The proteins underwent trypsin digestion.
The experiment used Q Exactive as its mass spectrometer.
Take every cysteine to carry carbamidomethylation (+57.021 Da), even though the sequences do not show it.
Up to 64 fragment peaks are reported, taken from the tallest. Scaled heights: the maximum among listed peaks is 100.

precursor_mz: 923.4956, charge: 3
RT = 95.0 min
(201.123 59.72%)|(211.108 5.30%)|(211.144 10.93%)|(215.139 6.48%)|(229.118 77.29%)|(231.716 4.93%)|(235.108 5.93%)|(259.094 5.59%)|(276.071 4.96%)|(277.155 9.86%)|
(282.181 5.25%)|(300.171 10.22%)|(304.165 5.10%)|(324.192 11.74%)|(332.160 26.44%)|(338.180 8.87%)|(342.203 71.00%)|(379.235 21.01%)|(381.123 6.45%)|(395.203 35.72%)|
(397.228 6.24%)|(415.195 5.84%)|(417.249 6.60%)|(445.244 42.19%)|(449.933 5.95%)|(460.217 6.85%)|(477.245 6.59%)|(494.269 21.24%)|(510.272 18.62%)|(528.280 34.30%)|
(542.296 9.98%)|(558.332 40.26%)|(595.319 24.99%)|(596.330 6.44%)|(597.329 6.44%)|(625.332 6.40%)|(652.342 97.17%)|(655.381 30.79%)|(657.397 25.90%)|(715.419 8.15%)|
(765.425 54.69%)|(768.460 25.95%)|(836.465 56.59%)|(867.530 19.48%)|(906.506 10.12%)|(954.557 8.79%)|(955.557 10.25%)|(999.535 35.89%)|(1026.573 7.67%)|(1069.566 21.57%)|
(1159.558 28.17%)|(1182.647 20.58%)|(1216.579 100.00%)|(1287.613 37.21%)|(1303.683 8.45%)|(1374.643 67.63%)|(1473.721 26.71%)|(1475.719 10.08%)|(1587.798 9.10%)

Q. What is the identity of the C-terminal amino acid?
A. Arginine, symbol R.

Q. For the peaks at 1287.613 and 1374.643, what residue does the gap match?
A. The gap is 87.030, which matches serine (S), residue mass 87.032.

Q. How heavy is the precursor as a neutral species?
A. 2767.465 Da, from (m/z − 1.00728) × 3.

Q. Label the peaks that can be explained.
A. 201.123 is a2 | 211.108 is b2-H2O | 211.144 is internal PL | 229.118 is b2 | 235.108 is internal AY | 277.155 is internal YL | 282.181 is internal LPA | 300.171 is internal LW | 324.192 is b3-H2O | 332.160 is internal PAY | 338.180 is y2 | 342.203 is b3 | 379.235 is internal PLPA | 381.123 is internal GCY | 395.203 is y3 | 445.244 is internal LPAY | 477.245 is y4-NH3 | 494.269 is y4 | 510.272 is b4-H2O | 528.280 is b4 | 542.296 is internal PLPAY | 595.319 is y5 | 625.332 is b5 | 652.342 is y6 | 655.381 is internal PLPAYL | 657.397 is internal PAYLLV | 765.425 is y7 | 836.465 is y8 | 906.506 is b8 | 999.535 is y9 | 1069.566 is b9 | 1159.558 is y10 | 1182.647 is b10 | 1216.579 is y11 | 1287.613 is y12 | 1374.643 is y13 | 1473.721 is y14

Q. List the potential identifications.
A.
1. EVLWPLPAYLLVSAGCYALGTVGYR (confidence 99%)

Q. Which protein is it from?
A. Dolichol-phosphate mannosyltransferase subunit 3 (Dpm3, Q9D1Q4), residues 36 to 60.